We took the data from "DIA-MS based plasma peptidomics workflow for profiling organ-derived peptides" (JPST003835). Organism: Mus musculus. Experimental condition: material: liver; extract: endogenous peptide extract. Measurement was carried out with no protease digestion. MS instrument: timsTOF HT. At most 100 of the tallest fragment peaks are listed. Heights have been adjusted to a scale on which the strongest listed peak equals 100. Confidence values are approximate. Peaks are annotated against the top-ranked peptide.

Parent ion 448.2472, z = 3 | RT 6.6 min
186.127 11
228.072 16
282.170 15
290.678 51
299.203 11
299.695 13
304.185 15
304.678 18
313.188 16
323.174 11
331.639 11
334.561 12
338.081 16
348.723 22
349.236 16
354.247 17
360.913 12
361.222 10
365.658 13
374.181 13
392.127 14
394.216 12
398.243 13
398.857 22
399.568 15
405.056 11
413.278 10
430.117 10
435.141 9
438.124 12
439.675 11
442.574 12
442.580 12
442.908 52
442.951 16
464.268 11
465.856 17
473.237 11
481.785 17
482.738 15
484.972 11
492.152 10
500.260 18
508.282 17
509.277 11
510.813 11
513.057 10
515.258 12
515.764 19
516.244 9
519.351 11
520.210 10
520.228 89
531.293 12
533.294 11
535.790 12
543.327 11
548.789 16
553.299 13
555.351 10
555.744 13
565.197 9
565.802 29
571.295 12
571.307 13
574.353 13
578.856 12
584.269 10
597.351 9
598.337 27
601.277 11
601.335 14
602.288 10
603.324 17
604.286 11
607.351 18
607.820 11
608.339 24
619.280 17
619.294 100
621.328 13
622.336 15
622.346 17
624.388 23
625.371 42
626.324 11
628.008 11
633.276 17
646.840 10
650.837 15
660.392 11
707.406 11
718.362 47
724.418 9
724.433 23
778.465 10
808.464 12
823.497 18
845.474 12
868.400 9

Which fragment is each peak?
y3 +EDE 392.127 | y4 +K 520.228 | y5 +V 619.294 | y6 +V 718.362 | y9^2 +PDV 515.258 | y11^2 +GK 607.820 | b2 +KG 186.127 | b6 625.371 | b6^2 313.188 | b7 +V 724.433 | b8 +V 823.497 | b11^2 +KED 598.337 | y5-H2O 601.277 | b5-H2O 508.282 | b5-NH3 509.277 | b6-H2O 607.351 | b6-NH3 608.339 | b6-H2O^2 304.185 | b6-NH3^2 304.678 | b7-NH3 707.406 | precursor-NH3^3 442.574

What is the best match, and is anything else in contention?
KGKPDVVVKEDE, probability 0.99

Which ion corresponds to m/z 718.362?
You are looking at y6 at m/z 718.362, which corresponds to the last 6 residues (VVKEDE), charge 1+.

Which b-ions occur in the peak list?
b2, b6, b7, b8 and b11.

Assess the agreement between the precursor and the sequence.
Compared with the calculated m/z (448.2453), the error amounts to +4.3 ppm.